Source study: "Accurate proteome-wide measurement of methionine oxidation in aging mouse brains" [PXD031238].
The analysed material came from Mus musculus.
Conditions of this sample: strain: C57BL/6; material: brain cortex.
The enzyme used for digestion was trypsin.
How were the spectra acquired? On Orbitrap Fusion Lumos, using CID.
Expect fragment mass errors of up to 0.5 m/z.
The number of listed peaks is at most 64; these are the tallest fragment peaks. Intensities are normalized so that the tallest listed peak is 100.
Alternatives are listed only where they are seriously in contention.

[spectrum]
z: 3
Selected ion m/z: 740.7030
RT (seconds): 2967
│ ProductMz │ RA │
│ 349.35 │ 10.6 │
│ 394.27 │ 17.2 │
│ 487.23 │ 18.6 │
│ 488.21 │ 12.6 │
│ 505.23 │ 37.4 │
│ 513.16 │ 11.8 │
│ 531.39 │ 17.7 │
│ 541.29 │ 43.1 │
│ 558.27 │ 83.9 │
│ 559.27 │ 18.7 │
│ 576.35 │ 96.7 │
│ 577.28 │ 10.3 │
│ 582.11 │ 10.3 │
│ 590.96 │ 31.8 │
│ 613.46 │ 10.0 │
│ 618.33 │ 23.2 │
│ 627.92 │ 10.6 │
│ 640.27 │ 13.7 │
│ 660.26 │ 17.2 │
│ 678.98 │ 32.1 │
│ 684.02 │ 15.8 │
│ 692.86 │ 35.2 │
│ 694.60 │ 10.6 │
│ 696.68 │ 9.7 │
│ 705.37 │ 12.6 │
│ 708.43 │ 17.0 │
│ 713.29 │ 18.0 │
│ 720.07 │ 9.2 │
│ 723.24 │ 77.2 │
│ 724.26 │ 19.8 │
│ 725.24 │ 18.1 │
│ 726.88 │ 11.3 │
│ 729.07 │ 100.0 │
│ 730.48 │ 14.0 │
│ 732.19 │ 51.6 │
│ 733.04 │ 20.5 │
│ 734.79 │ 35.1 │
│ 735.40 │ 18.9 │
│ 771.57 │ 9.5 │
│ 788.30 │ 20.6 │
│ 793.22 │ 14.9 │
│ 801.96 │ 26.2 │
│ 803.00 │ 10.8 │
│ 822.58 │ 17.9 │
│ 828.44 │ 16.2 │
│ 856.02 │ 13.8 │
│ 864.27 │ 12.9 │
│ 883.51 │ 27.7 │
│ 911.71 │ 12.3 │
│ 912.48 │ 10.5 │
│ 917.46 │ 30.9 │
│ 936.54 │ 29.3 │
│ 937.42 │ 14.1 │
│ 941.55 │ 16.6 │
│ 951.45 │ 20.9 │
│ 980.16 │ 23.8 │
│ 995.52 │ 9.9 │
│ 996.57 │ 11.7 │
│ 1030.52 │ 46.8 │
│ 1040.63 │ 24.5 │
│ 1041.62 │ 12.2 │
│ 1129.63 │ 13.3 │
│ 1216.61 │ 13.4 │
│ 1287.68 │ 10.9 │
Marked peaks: [(349.35, "y3"), (590.96, "y11(2+)"), (618.33, "b7"), (640.27, "y12(2+)"), (678.98, "b14(2+)"), (734.79, "precursor-H2O(3+)"), (735.40, "y7"), (801.96, "y15(2+)"), (822.58, "b17(2+)"), (828.44, "b9"), (864.27, "y8"), (936.54, "b19(2+)"), (941.55, "b10"), (951.45, "y9"), (980.16, "b20(2+)"), (1040.63, "b11"), (1041.62, "b11 13C")]
Match: LGDSSSAPLLVTQSEGTDLSSR
Chance of being right: 0.90
Formula: C91H154N26O38
Calculated mass: 2219.0917 Da
Mass error: -2.1 ppm
Explained intensity: 24%
Bonds covered: 10 of 21